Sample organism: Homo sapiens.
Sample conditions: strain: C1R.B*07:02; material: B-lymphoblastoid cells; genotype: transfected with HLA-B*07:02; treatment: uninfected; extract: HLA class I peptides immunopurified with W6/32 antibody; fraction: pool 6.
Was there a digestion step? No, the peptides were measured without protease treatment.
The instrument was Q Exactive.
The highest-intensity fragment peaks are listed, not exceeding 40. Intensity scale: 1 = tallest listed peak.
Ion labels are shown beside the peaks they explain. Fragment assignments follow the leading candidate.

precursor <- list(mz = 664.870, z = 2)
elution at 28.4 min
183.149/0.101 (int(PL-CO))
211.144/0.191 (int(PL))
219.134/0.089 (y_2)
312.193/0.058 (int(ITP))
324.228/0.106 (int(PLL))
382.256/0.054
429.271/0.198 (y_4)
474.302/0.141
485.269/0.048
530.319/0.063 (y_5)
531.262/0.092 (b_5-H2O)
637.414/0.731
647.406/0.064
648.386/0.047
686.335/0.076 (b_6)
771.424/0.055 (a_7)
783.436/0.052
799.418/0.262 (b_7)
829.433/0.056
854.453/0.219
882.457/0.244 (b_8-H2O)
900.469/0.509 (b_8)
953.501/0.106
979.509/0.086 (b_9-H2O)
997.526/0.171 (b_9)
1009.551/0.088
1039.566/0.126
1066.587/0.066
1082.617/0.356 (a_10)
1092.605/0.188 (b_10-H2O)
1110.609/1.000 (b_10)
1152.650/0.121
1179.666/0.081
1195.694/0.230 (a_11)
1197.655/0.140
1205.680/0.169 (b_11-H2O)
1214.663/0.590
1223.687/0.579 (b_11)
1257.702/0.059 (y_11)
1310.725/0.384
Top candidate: APDKHHITPLLS
Estimated confidence: near certain, 99%
Share of listed intensity explained: 61%
Bond coverage: 7 of 11
Source protein: Myotrophin (MTPN, P58546)
Residues: 63-74
Measured neutral mass: 1327.725 Da
Probably co-isolated: KPRYPPDSVRL/2 at m/z 664.38, with b_3 382.256, y_4 474.302, y_7 783.436, b_7 854.453